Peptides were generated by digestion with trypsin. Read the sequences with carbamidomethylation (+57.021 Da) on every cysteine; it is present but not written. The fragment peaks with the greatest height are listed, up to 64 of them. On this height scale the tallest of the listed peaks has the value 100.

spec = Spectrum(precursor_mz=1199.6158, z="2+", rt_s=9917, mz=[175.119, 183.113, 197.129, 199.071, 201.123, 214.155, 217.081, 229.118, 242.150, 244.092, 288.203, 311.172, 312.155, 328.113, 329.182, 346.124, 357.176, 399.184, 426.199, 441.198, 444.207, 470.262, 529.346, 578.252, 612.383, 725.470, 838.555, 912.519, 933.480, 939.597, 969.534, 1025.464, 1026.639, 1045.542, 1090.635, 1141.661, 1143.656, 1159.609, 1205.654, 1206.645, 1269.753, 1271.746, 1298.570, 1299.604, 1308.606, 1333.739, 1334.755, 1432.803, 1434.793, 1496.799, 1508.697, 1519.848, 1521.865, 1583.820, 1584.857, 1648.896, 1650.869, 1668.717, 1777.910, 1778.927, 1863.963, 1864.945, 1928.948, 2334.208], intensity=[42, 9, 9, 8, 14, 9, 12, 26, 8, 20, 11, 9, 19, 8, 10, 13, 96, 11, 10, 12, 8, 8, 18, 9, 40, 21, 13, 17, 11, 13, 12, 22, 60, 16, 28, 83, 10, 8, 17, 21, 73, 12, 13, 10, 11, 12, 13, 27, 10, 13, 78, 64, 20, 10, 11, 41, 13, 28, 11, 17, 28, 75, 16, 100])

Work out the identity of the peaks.
175.119,y1 +R
288.203,y2 +L
529.346,y4 +QL
1090.635,y9
1205.654,y10 +D
1333.739,y11 +K
1496.799,y12 +Y
1583.820,y13 +S
1928.948,y16 +SEE
229.118,b2 +LD
357.176,b3 +Q
470.262,b4 +L
1308.606,b11
612.383,y5-CH4SO
725.470,y6-CH4SO
838.555,y7-CH4SO
939.597,y8-CH4SO
1141.661,y10-CH4SO
1269.753,y11-CH4SO
1519.848,y13-CH4SO
1648.896,y14-CH4SO
201.123,a2
329.182,a3
328.113,int(SEE-H2O)
346.124,int(SEE)
444.207,int(DQLS)

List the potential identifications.
LDQLSEESYKDSTLIM[Oxidation]QLLR (0.99)

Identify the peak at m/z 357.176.
The signal at m/z 357.176 corresponds to b3, namely the first 3 residues (LDQ), charge 1+.

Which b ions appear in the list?
b2, b3, b4 and b11.

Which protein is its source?
14-3-3 epsilon (Q9U491), residues 206 to 225.

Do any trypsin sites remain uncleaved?
1 (after K10).